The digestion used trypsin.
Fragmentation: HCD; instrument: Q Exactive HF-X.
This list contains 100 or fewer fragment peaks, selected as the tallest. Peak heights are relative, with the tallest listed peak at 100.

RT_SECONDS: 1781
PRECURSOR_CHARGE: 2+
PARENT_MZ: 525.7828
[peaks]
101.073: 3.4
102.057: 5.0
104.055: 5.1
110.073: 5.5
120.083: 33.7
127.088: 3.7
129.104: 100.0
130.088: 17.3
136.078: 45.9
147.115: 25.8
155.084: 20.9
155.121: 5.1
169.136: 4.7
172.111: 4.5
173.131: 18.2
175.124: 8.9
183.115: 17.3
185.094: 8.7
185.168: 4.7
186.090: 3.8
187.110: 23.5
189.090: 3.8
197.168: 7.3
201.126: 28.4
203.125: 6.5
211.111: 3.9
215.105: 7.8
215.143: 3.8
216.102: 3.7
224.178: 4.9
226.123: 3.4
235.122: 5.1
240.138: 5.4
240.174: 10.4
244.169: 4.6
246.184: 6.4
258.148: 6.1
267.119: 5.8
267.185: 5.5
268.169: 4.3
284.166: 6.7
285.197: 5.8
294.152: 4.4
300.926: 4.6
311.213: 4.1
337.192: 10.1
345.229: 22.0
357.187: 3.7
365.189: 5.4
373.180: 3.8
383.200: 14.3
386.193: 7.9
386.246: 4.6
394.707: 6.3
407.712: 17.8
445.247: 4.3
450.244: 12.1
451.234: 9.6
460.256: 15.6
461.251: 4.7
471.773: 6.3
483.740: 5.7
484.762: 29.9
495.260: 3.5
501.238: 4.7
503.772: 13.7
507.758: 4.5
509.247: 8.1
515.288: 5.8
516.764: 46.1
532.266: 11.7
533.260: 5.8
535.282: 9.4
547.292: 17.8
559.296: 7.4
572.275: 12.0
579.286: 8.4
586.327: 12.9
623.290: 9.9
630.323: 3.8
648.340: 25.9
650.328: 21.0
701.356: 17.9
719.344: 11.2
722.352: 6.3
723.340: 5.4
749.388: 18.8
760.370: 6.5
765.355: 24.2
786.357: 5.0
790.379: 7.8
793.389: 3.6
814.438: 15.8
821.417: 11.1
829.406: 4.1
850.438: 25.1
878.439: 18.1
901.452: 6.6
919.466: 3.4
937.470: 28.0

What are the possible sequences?
1. ISTTTSN(deam)GLR (prob. 99%)

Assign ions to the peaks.
345.229: y3 +GLR
460.256: y4 +N(deam)
547.292: y5 +S
648.340: y6 +T
749.388: y7 +T
850.438: y8 +T
937.470: y9 +S
201.126: b2 +IS
630.323: y6-H2O
919.466: y9-H2O
183.115: b2-H2O
284.166: b3-H2O
173.131: a2

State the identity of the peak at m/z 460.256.
The identity of the m/z 460.256 peak is y4: the last 4 residues (NGLR), charge 1+.

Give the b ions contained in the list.
b2.